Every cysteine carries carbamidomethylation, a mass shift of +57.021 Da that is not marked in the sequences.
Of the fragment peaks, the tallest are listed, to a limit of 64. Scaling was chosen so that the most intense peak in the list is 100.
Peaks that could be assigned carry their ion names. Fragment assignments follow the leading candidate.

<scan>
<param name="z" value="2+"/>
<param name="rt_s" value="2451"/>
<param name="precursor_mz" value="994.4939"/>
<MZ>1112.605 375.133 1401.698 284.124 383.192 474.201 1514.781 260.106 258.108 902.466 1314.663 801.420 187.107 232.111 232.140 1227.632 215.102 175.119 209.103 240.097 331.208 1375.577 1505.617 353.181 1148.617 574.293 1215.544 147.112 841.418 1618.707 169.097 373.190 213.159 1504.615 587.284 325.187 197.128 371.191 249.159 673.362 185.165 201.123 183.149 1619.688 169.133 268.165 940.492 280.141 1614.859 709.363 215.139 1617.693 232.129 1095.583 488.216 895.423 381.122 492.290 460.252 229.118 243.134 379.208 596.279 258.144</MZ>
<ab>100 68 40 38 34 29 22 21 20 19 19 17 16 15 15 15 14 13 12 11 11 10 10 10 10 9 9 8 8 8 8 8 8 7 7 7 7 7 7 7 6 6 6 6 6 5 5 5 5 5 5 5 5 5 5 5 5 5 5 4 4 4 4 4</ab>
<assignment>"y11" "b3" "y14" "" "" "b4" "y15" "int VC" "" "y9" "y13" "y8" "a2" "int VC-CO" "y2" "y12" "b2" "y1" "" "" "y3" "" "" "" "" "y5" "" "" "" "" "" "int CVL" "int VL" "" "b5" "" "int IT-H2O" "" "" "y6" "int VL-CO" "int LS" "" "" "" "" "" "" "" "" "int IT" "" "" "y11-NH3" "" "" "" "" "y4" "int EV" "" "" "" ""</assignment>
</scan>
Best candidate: DVCVLSSDPITGAVNEVGR
Assignment confidence: 99%
Other possibilities: none close
PTMs: only the fixed ones; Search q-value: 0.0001; Protein match: AIR synthase related protein domain protein (Cthe_1060, A3DEB3); Taxon: Acetivibrio thermocellus; Precursor neutral mass: 1986.973 Da; Stretches of unproven order: D1-V2, P9-I10, G12-A13
Probably co-isolated: EQILECCDVGYELGFR/2 at m/z 994.45, with b2 258.108, b3 371.191, y3 379.208, y4 492.290, y7 841.418, y8 940.492, y10 1215.544, y11 1375.577, y12 1504.615, y13 1617.693

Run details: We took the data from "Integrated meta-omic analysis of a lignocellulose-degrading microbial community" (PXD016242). The digestion used trypsin. Instrument and fragmentation method: Q Exactive, HCD.